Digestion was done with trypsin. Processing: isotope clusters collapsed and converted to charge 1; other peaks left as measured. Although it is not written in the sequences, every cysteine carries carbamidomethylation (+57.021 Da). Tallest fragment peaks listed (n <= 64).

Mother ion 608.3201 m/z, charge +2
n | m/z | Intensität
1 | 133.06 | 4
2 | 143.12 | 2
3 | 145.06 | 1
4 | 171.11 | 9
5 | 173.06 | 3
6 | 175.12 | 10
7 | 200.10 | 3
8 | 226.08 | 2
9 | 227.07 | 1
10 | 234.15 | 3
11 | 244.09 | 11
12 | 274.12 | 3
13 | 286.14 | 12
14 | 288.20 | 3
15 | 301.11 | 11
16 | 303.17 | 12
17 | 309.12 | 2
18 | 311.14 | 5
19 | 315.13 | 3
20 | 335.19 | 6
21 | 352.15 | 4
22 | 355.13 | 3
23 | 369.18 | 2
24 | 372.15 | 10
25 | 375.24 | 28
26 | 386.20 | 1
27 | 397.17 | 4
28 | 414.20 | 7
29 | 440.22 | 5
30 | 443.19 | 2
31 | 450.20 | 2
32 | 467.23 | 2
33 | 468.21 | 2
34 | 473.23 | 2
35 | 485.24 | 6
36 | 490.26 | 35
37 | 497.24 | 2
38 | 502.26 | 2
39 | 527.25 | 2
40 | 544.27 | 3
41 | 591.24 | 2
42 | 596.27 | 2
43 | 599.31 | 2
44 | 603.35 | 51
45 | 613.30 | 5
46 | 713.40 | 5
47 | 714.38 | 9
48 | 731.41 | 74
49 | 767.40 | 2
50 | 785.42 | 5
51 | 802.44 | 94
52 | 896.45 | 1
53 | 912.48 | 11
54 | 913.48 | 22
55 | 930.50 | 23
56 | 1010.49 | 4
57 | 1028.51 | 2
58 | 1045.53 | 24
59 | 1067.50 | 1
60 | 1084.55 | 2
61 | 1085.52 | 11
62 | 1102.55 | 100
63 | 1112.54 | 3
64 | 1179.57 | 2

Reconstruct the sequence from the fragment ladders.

From precursor m/z 608.3201 and charge 2+, the neutral mass comes to 1214.626 Da.

y series, read from the C-terminus, beginning at water plus a proton (19.018):
y1 175.12: +156.10 = R
y2 288.20: +113.08 = L/I
y3 375.24: +87.04 = S
y4 490.26: +115.02 = D
y5 603.35: +113.09 = L/I
y6 731.41: +128.06 = Q
y7 802.44: +71.03 = A
y8 930.50: +128.06 = Q
y9 1045.53: +115.03 = D
y10 1102.55: +57.02 = G
From the final y ion to the full peptide (MH+): 113.08 = L/I

Reading from the N-terminal end, the b series starts at a proton (1.007):
b2 171.11: +170.10 = a gap consistent with A + V, or G + L/I
b3 286.14: +115.03 = D
b4 414.20: +128.06 = Q
b5 485.24: +71.04 = A
b6 613.30: +128.06 = Q

IGDQAQIDSIR is the matched peptide, and its calculated mass is 1214.626 Da. The ladders do not distinguish L from I.

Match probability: 0.99
Fragment annotation: a2 (143.12); int GD-CO (145.06); b2 (171.11); int GD (173.06); y1 (175.12); int QA (200.10); int DQ (244.09); b3 (286.14); y2 (288.20); int GDQ (301.11); int DQA (315.13); int GDQA (372.15); y3 (375.24); a4 (386.20); b4-NH3 (397.17); b4 (414.20); int DQAQ (443.19); b5-H2O (467.23); b5-NH3 (468.21); y4-NH3 (473.23); b5 (485.24); y4 (490.26); b6-NH3 (596.27); parent-H2O++ (599.31); y5 (603.35); b6 (613.30); y6-H2O (713.40); y6-NH3 (714.38); y6 (731.41); y7-NH3 (785.42); y7 (802.44); y8-H2O (912.48); y8-NH3 (913.48); y8 (930.50); y9-NH3 (1028.51); y9 (1045.53); y10-NH3 (1085.52); y10 (1102.55)